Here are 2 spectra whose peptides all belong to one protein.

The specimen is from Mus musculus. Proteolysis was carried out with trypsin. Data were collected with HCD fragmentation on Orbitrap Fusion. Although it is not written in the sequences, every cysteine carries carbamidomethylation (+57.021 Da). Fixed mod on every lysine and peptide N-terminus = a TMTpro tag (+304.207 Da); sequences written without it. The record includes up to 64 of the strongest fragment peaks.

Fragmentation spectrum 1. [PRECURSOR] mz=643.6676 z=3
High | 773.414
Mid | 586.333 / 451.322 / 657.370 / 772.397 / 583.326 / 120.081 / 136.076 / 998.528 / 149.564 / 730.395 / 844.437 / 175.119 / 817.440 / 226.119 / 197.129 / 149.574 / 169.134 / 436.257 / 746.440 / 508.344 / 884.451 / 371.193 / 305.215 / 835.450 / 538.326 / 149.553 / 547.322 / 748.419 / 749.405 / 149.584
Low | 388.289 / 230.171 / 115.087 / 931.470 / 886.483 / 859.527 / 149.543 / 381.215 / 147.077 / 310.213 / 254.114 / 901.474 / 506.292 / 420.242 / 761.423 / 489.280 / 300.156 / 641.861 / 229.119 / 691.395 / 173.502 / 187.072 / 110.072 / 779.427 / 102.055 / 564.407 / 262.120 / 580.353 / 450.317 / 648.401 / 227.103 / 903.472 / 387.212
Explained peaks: 175.119 y1 | 547.322 y5 | 773.414 y7 | 387.212 y7++ | 901.474 y8 | 998.528 y9 | 436.257 b1 | 583.326 b2 | 730.395 b3 | 844.437 b4 | 931.470 b5 | 884.451 y8-NH3 | 903.472 a5 | 102.055 Imm-E | 120.081 Imm-F | 305.215 tag ion
Suggested sequence: MFFNSPQPESAITR
P(correct): 99%

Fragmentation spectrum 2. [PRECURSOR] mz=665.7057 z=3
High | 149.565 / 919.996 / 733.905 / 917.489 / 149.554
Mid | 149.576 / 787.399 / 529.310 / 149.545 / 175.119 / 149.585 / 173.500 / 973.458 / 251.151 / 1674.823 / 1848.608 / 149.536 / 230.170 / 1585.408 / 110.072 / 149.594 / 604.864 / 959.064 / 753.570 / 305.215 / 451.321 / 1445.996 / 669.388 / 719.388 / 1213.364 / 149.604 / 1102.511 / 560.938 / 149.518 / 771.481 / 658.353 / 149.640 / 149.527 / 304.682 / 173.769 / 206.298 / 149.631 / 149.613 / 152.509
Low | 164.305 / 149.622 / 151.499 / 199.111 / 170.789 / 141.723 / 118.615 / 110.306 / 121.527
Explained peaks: 175.119 y1 | 529.310 y5 | 658.353 y6 | 787.399 y7 | 973.458 y9 | 1102.511 y10 | 604.864 b6++ | 669.388 b7++ | 733.905 b8++ | 305.215 tag ion
Suggested sequence: GKVEADEEPSAVR
P(correct): 99%

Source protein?
Proliferation marker protein Ki-67 (Mki67, E9PVX6).